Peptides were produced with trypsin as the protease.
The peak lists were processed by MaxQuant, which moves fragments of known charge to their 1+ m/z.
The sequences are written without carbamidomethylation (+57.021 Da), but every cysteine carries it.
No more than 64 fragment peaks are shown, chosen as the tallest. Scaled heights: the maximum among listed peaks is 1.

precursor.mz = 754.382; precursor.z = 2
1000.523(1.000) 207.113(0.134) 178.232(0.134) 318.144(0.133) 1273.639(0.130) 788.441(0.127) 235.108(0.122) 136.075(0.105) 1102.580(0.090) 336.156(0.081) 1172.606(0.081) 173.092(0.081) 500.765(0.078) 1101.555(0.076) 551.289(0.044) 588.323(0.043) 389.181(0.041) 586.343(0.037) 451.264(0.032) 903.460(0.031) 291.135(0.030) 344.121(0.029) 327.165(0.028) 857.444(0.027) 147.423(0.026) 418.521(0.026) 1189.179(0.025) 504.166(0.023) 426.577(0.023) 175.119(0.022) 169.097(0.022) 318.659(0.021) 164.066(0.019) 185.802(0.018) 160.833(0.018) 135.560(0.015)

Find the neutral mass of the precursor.
The m/z less the proton mass (1.00728), all multiplied by 2, is 1506.749 Da.

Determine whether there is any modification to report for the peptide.
No modification to report.

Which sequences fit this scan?
- AYTATPDTVHYLR, 0.99

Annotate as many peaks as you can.
136.075 [Y immonium], 173.092 [TA internal], 175.119 [y1], 207.113 [a2], 235.108 [b2], 318.144 [b3-H2O], 336.156 [b3], 389.181 [b4-H2O], 451.264 [y3], 500.765 [y8++], 551.289 [y9++], 588.323 [y4], 788.441 [y6], 903.460 [y7], 1000.523 [y8], 1101.555 [y9], 1172.606 [y10], 1273.639 [y11]

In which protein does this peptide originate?
tRNA (cytosine(34)-C(5))-methyltransferase (LOC118277603, A0A9R0DS07, Spodoptera frugiperda), residues 666 to 678 (not unique: other genes encoding it, 2).

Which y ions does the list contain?
y1, y3, y4, y6, y7, y8, y9, y10 and y11.